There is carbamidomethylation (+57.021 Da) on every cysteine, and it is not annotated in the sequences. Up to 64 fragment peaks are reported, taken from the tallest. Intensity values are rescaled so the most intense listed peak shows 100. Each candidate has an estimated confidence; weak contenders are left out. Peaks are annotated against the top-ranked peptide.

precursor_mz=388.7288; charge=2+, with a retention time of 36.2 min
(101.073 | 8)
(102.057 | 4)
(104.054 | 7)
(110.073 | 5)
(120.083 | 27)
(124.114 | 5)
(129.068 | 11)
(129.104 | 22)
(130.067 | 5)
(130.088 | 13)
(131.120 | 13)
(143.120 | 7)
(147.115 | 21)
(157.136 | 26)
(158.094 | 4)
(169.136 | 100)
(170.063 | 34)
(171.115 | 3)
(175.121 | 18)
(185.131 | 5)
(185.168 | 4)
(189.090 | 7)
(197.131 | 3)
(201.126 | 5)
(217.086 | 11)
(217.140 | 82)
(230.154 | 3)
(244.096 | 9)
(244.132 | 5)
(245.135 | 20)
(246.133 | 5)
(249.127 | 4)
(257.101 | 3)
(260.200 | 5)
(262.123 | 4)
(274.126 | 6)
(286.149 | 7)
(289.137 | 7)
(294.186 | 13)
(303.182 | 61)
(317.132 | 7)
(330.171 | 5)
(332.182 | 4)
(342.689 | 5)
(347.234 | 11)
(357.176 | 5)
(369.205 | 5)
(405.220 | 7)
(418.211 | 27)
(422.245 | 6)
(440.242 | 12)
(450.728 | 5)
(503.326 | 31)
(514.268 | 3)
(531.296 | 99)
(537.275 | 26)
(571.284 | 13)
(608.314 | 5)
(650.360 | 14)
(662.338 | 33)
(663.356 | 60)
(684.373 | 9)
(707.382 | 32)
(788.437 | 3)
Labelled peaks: 663.36 -> y6, 503.33 -> y5, 129.10 -> y1-H2O, 147.12 -> y1, 130.09 -> y1-NH3, 347.23 -> y3, 274.13 -> b2, 260.20 -> y2, 246.13 -> a2, 332.18 -> y6^2+
Sequences that fit:
1) ICGVSLK: probable, 90%
PTMs: only the fixed ones
Elemental formula: C33H61N9O10S
Calculated mass: 775.4262 Da
Share of listed intensity explained: 17%
Bond coverage: 5 of 6
Organism: Brochothrix thermosphacta
Residues the ladder does not order: G3-V4
Looks chimeric with: LMLDGAR, charge 2, m/z 388.22; its peaks: 175.12 -> y1, 245.14 -> b2, 303.18 -> y3, 418.21 -> y4, 531.30 -> y5, 662.34 -> y6

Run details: Recorded for this sample: material: bacterial cells; medium: meat simulation medium; time: exponential growth phase. Proteins were proteolysed with trypsin. Fragmentation by HCD; spectra measured on Q Exactive HF-X.